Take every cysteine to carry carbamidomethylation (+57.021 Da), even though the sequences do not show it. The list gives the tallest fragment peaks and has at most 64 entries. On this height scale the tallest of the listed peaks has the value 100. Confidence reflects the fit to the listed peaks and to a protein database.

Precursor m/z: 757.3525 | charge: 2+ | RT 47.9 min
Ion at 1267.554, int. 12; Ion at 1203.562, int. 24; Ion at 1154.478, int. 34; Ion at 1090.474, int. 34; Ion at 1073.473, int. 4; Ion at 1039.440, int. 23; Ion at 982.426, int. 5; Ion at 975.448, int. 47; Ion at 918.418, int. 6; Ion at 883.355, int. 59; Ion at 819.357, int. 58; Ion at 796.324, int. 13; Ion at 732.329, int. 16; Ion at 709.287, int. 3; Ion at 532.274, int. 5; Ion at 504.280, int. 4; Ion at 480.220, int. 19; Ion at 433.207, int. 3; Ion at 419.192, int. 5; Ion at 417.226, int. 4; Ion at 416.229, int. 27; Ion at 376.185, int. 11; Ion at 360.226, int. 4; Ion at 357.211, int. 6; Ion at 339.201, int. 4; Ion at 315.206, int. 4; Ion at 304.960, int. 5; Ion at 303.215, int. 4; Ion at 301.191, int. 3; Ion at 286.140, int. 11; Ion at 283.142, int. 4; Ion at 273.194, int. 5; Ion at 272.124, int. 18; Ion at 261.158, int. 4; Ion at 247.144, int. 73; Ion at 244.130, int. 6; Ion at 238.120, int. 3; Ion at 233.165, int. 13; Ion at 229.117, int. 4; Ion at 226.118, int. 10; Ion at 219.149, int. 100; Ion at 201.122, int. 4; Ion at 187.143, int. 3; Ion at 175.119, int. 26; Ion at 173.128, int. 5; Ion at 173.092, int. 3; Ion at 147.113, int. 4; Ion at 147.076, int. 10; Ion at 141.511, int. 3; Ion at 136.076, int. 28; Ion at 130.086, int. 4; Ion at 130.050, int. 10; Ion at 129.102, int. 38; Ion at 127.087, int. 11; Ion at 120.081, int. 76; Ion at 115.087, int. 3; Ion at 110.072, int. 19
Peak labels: y1 = 175.119 | y4 = 480.220 | y6 = 709.287 | y7 = 796.324 | y8 = 883.355 | y9 = 982.426 | y10 = 1039.440 | y11 = 1154.478 | y12 = 1267.554 | b2 = 247.144 | b3 = 360.226 | b5 = 532.274 | y7-CH4SO = 732.329 | y8-CH4SO = 819.357 | y10-CH4SO = 975.448 | y11-CH4SO = 1090.474 | y12-CH4SO = 1203.562 | b11-H2O = 1073.473 | a2 = 219.149 | a5 = 504.280 | int. LD-CO = 201.122 | int. GVS-H2O = 226.118 | int. LD = 229.117 | int. FL-CO = 233.165 | int. GVS = 244.130 | int. FL = 261.158 | int. DGV = 272.124 | int. LDG = 286.140 | int. FLD = 376.185 | int. FLDG = 433.207 | imm(F) = 120.081
Candidate peptides:
1. VFLDGVSSNDGTM(+15.99)R - secure
Modifications: oxidation on M13; Theoretical neutral mass: 1512.6879 Da; Intensity explained: 77%; Bonds covered: 9 of 13; Species: Dreissena polymorpha; Stretches of unproven order: V1-F2, N9-D10, G11-M13

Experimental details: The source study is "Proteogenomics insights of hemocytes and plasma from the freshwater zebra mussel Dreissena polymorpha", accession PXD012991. Biological source: Dreissena polymorpha. The enzyme used for digestion was trypsin. Mass spectrometer: Q Exactive.